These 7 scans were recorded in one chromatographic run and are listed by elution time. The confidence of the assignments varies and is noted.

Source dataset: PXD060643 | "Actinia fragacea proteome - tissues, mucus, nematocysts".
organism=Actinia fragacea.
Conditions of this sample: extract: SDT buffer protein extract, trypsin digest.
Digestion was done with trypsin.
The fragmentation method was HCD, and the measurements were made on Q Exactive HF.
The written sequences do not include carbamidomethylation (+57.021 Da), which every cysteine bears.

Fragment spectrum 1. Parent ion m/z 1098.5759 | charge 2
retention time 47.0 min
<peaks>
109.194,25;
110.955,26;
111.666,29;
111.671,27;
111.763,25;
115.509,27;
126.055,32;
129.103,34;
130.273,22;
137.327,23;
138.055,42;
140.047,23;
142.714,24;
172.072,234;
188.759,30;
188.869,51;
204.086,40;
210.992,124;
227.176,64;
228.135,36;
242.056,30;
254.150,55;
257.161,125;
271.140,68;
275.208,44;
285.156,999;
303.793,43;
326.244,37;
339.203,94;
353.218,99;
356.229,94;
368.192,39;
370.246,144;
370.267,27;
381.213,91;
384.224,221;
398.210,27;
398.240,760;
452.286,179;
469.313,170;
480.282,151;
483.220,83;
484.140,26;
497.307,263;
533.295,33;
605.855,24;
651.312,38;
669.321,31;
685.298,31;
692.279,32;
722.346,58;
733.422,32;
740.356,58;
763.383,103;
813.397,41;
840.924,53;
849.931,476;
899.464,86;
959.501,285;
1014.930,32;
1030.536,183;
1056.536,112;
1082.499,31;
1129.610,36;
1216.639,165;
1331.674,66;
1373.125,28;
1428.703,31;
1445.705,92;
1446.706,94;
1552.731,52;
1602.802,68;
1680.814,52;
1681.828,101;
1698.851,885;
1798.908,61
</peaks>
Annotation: y2+ +KK = 275.208, y4+ +EE = 533.295, y6+ +TE = 763.383, y8+ +PV = 959.501, y9+ +A = 1030.536, y10+ +V = 1129.610, y11+ +S = 1216.639, y12+ +D = 1331.674, y13+ +N = 1445.705, y16+ +PGV = 1698.851, y16++ = 849.931, y17++ +V = 899.464, b2+ +GN = 172.072, b3+ +I = 285.156, b4+ +L = 398.240, b5+ +V = 497.307, y1-H2O+ = 129.103, y16-NH3+ = 1681.828, y16-H2O++ = 840.924, b4-NH3+ = 381.213, b5-NH3+ = 480.282, b8-NH3+ = 733.422, a3+ = 257.161, a4+ = 370.246, a5+ = 469.313, int(IL) = 227.176, int(NI) = 228.135, int(VPG) = 254.150, int(GVN) = 271.140, int(ILV) = 326.244, int(VPGV) = 353.218, int(PGVN) = 368.192, int(PGVND) = 483.220, y13+ iso1 = 1446.706
First choice: GNILVPGVNDSVAPVTEEEKK picked at isotope +1 (0.90)

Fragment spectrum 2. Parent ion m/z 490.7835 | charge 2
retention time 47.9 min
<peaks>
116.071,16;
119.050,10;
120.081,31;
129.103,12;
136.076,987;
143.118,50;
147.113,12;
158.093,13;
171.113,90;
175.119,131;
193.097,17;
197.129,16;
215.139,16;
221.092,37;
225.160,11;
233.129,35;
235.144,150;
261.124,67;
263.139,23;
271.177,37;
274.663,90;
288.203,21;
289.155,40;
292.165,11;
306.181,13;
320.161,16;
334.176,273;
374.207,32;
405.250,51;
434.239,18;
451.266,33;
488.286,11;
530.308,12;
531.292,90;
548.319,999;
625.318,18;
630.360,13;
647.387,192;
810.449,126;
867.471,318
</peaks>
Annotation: y1+ +R = 175.119, y2+ +L = 288.203, y3+ +Y = 451.266, y4+ +P = 548.319, y4++ = 274.663, y5+ +V = 647.387, y6+ +Y = 810.449, y7+ +G = 867.471, y7++ = 434.239, b2+ +LG = 171.113, b3+ +Y = 334.176, y1-NH3+ = 158.093, y2-NH3+ = 271.177, y4-H2O+ = 530.308, y4-NH3+ = 531.292, y5-NH3+ = 630.360, a2+ = 143.118, a3+ = 306.181, int(GY-CO) = 193.097, int(VP) = 197.129, int(GY) = 221.092, int(PY-CO) = 233.129, int(YV-CO) = 235.144, int(PY) = 261.124, int(YV) = 263.139, int(GYV) = 320.161, int(PYL) = 374.207, Imm-Y = 136.076
First choice: LGYVPYLR (0.99)
Precursor error: +3.4 ppm

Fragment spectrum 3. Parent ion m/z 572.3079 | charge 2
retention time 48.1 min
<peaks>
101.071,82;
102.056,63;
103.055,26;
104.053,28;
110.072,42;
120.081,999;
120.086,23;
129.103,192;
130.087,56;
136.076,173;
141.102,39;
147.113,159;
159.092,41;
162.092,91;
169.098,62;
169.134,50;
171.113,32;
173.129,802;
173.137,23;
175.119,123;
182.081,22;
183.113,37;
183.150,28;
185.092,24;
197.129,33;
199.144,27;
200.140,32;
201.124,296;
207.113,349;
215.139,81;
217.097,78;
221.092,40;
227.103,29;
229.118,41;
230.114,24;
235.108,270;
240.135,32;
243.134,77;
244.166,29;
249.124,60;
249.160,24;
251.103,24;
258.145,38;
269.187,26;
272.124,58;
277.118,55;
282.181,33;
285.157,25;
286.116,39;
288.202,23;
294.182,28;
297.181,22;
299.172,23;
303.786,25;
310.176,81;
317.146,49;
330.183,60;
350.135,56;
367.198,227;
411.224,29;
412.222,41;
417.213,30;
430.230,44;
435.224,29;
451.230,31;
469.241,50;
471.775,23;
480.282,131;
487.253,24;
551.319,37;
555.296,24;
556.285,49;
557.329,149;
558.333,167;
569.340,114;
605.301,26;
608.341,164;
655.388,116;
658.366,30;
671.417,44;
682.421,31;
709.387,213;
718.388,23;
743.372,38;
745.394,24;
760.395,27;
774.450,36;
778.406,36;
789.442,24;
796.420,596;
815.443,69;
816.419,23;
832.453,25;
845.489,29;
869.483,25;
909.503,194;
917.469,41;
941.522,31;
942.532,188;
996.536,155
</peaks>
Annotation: y1+ +K = 147.113, y2+ +Y = 310.176, y3+ +G = 367.198, y4+ +L = 480.282, y5+ +A = 551.319, y6+ +G = 608.341, y7+ +T = 709.387, y8+ +S = 796.420, y9+ +I = 909.503, y10+ +S = 996.536, b2+ +FS = 235.108, b4+ +IS = 435.224, y1-H2O+ = 129.103, y1-NH3+ = 130.087, y8-H2O+ = 778.406, b2-H2O+ = 217.097, b3-H2O+ = 330.183, b4-H2O+ = 417.213, b9-H2O+ = 816.419, a2+ = 207.113, int(LG) = 171.113, int(SI-CO) = 173.129, int(SI-H2O) = 183.113, int(SI) = 201.124, int(GY) = 221.092, int(TGA) = 230.114, int(GALG) = 299.172, int(STGA) = 317.146, Imm-F = 120.081, Imm-Y = 136.076
First choice: FSISTGALGYK (0.99)
Precursor error: +3.6 ppm

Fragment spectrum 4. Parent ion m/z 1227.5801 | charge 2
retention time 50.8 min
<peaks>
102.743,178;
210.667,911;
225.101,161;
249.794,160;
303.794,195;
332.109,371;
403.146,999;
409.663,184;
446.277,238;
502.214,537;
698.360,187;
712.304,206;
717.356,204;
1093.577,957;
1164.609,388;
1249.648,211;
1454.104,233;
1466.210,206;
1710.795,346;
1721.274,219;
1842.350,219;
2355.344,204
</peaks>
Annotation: y3+ +WLK = 446.277, y5+ +HD = 698.360, y9+ = 1093.577, y10+ +A = 1164.609, y15+ = 1710.795, b3+ +DTD = 332.109, b4+ +A = 403.146, b5+ +V = 502.214
First choice: DTDAVLQCNSNAAPVAQHDWLK picked at isotope +1 (0.85)

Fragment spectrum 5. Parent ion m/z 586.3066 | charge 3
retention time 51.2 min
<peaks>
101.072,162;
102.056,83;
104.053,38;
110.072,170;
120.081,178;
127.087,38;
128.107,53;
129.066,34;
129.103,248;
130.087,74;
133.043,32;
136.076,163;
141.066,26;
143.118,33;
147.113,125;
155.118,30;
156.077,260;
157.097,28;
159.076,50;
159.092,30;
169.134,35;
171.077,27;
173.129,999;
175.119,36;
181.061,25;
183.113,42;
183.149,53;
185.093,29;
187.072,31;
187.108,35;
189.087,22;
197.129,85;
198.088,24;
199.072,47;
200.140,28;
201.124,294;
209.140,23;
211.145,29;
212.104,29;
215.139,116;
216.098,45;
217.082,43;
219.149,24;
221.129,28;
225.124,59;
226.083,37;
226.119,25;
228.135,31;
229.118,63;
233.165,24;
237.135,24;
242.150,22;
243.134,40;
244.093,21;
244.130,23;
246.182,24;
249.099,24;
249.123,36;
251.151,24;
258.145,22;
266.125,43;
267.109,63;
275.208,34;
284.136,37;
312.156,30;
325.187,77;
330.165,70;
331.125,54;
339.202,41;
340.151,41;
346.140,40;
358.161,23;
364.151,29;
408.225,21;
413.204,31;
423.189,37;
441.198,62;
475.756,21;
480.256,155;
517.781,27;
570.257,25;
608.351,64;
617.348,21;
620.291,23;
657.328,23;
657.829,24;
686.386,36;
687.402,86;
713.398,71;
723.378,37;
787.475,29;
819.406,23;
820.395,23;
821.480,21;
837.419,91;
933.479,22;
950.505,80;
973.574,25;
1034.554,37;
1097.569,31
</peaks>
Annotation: y1+ +K = 147.113, y3++ +DD = 189.087, y7+ = 837.419, y8+ +L = 950.505, y8++ = 475.756, y9+ +F = 1097.569, b2+ +ES = 217.082, y1-H2O+ = 129.103, y1-NH3+ = 130.087, y2-H2O+ = 244.130, y7-H2O+ = 819.406, y7-NH3+ = 820.395, y8-NH3+ = 933.479, b2-H2O+ = 199.072, a1+ = 102.056, Imm-F = 120.081
First choice: ESDLITFLKNFADDK picked at isotope +1 (0.60)

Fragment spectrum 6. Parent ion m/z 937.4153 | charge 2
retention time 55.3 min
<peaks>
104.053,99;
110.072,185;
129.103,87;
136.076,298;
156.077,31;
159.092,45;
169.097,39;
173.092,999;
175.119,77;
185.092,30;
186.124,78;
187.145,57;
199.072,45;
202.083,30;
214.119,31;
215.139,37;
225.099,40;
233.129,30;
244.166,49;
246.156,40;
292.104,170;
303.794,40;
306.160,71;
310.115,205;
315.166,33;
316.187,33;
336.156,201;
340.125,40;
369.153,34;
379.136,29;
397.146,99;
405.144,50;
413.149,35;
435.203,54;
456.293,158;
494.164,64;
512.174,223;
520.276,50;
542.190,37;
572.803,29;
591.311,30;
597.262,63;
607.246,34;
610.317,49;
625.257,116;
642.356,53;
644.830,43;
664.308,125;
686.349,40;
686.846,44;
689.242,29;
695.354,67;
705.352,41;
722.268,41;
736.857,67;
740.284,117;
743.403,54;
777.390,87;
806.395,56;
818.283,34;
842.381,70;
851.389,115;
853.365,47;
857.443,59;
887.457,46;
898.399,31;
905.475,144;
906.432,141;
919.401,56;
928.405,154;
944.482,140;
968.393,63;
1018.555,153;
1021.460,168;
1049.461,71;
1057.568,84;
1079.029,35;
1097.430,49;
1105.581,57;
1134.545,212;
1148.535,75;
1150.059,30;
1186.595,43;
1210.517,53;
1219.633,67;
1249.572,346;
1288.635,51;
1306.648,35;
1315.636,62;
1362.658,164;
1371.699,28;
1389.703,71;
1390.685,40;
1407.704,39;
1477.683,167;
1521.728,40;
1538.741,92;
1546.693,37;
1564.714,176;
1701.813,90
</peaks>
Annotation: y1+ +R = 175.119, y2+ +M = 306.160, y3+ +E = 435.203, y5+ +TQ = 664.308, y6+ +I = 777.390, y7+ +E = 906.432, y8+ +D = 1021.460, y9+ +L = 1134.545, y10+ +D = 1249.572, y11+ +I = 1362.658, y12+ +D = 1477.683, y13+ +S = 1564.714, y14++ +H = 851.389, b3+ +GDH = 310.115, b4+ +S = 397.146, b5+ +D = 512.174, b6+ +I = 625.257, b7+ +D = 740.284, b8+ +L = 853.365, b9+ +D = 968.393, b10+ +E = 1097.430, b11+ +I = 1210.517, y13-H2O+ = 1546.693, y14-H2O++ = 842.381, b3-H2O+ = 292.104, b4-H2O+ = 379.136, b5-H2O+ = 494.164, b6-H2O+ = 607.246, b7-H2O+ = 722.268, a4+ = 369.153, a6+ = 597.262, prec-H2O++ = 928.405, int(IT-CO) = 187.145, int(IT) = 215.139, int(HS) = 225.099, int(DHS) = 340.125, Imm-M = 104.053, Imm-H = 110.072
First choice: GDHSDIDLDEITQEMR (0.99)
Precursor error: +0.0 ppm

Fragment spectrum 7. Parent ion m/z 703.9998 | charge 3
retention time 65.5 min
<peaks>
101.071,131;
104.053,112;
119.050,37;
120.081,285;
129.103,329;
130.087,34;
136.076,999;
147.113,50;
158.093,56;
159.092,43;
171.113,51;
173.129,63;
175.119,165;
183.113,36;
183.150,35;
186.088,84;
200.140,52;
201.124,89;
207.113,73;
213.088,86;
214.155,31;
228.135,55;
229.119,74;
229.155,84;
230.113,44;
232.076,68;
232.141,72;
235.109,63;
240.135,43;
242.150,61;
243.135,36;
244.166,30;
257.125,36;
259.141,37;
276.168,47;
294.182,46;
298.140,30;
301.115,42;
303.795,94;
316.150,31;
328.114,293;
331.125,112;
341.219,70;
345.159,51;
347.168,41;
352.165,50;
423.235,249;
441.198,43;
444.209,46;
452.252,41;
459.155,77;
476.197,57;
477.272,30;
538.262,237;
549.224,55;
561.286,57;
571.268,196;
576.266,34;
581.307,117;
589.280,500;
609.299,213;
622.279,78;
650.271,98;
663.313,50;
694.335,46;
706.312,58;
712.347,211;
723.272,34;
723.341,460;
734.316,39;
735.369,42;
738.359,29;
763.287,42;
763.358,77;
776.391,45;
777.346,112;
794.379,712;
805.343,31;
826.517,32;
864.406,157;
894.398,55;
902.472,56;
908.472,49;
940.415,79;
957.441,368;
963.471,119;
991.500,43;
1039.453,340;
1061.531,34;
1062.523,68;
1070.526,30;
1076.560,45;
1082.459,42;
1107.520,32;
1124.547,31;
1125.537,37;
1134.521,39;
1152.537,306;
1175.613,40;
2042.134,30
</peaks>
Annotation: y1+ +R = 175.119, y2+ +T = 276.168, y3+ +F = 423.235, y4+ +D = 538.262, y5+ +A = 609.299, y6+ +N = 723.341, y7+ +A = 794.379, y8+ +Y = 957.441, y9+ +L = 1070.526, y16++ = 940.415, b5+ = 581.307, b6+ +M = 712.347, b9+ +PDD = 1039.453, b10+ +L = 1152.537, y1-NH3+ = 158.093, y2-NH3+ = 259.141, y6-NH3+ = 706.312, y7-NH3+ = 777.346, b6-H2O+ = 694.335, b10-H2O+ = 1134.521, a10+ = 1124.547, int(AN) = 186.088, int(DL-CO) = 201.124, int(YA-CO) = 207.113, int(PD) = 213.088, int(DL) = 229.119, int(YA) = 235.109, int(ANA) = 257.125, int(NAD) = 301.115, int(PDD) = 328.114, int(FGF) = 352.165, int(PDDL) = 441.198, int(MPDD) = 459.155, Imm-M = 104.053, Imm-F = 120.081, Imm-Y = 136.076
First choice: KTFGFMPDDLYANADFTR picked at isotope +1 (0.99)